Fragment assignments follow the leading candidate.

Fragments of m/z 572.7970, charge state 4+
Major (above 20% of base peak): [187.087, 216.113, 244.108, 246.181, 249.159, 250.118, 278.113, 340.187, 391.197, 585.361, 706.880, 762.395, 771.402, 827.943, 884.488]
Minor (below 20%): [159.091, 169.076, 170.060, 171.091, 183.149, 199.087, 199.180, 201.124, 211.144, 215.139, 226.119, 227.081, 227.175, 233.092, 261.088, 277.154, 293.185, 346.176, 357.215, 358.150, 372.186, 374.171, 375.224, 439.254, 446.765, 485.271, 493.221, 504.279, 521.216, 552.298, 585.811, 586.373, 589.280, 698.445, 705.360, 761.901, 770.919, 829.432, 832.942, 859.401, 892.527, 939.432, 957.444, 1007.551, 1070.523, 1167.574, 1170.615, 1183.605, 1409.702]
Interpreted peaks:
246.18 y2 +VK
375.22 y3 +E
585.36 y5 +PI
293.19 y5++
698.45 y6 +L
892.53 y8 +GH
446.77 y8++
1007.55 y9 +D
504.28 y9++
1170.62 y10 +Y
585.81 y10++
706.88 y11++ +K[+114.0429]
771.40 y12++ +E
827.94 y13++ +L
552.30 y13+++
884.49 y14++ +I
244.11 b2 +GW
358.15 b3 +N
521.22 b4 +Y
357.22 y3-H2O
762.40 y12-H2O++
859.40 b7-NH3
216.11 a2
493.22 a4
183.15 LP-CO internal
199.18 IL-CO internal
211.14 LP internal
227.18 IL internal
249.16 YI-CO internal
250.12 NY-CO internal
277.15 YI internal
278.11 NY internal
340.19 PIE internal
372.19 EK[+114.0429] internal
391.20 NYI internal
439.25 PIEV internal
485.27 LEK[+114.0429] internal
159.09 immonium W
Proposed sequence: GWNYILEK[+114.0429]YDGHLPIEVK (very strong)
Mods: a diglycine remnant of ubiquitin on K8
Chemical formula: C107H158N26O30
Theoretical neutral mass: 2287.1637 Da
Share of listed intensity explained: 78%
Backbone bonds with an ion: 13 of 17
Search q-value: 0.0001
Taxon: Mus musculus

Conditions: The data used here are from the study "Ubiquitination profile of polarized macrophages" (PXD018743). The biological material was derived from Mus musculus. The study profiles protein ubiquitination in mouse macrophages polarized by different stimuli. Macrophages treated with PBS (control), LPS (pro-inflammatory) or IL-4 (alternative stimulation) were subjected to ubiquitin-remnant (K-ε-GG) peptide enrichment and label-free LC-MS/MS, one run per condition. Sample details: material: macrophages; treatment: lipopolysaccharide; extract: K-ε-GG ubiquitin remnant peptide enrichment. The digest was prepared with trypsin. How were the spectra acquired? On Q Exactive, using HCD.